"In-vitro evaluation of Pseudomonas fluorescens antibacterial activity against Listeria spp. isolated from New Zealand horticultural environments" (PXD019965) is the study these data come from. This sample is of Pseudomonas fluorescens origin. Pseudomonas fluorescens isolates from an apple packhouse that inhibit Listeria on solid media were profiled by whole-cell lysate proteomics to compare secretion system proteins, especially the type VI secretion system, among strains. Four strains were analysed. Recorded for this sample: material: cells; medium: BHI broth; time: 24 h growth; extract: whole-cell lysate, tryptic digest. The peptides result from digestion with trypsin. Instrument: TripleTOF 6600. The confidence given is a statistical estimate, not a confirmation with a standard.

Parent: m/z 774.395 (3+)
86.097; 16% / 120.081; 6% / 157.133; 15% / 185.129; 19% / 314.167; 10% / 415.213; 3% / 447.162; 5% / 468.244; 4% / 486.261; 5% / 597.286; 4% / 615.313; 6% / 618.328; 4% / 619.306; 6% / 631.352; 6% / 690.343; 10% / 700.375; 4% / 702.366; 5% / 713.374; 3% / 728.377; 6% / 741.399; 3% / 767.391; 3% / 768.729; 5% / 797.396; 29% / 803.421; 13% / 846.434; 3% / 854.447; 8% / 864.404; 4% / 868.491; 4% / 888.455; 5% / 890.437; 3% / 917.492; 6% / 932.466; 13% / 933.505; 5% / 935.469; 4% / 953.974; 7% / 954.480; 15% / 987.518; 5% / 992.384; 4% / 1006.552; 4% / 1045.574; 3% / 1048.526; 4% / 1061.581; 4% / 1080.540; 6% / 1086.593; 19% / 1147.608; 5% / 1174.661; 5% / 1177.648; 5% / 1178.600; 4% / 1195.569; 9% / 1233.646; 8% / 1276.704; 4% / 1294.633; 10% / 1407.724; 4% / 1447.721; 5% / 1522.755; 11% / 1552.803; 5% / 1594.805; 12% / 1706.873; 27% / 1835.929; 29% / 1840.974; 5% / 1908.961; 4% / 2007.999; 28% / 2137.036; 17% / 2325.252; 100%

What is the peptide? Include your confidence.
ALETAEIADIVDAYRTGAENAK - near certain

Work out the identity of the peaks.
y17 at 1835.929 | y15++ at 797.396 | y19 at 2007.999 | y16 at 1706.873 | b2 at 185.129 | y20 at 2137.036 | imm. L/I at 86.097 | y18++ 13C at 954.480 | a2 at 157.133 | y14 at 1522.755 | y7 at 690.343 | b3 at 314.167 | y12 at 1294.633 | y11 at 1195.569 | y18++ at 953.974 | y10 at 1080.540 | b7 at 728.377 | b5 at 486.261 | prec-NH3+++ at 768.729 | y13 at 1407.724 | b5-H2O at 468.244 | b6-H2O at 597.286 | y8 at 846.434 | b4 at 415.213

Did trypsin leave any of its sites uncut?
Missed cleavages: 1; C-terminal to R15.

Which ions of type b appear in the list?
b2, b3, b4, b5 and b7.

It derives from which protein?
Alkene reductase (C7A10_08645, A0A2T0IF89), residues 142 to 163; it is shared, with other genes numbering 15.

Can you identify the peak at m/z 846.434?
You are looking at y8 at m/z 846.434, which corresponds to the last 8 residues (RTGAENAK), charge 1+.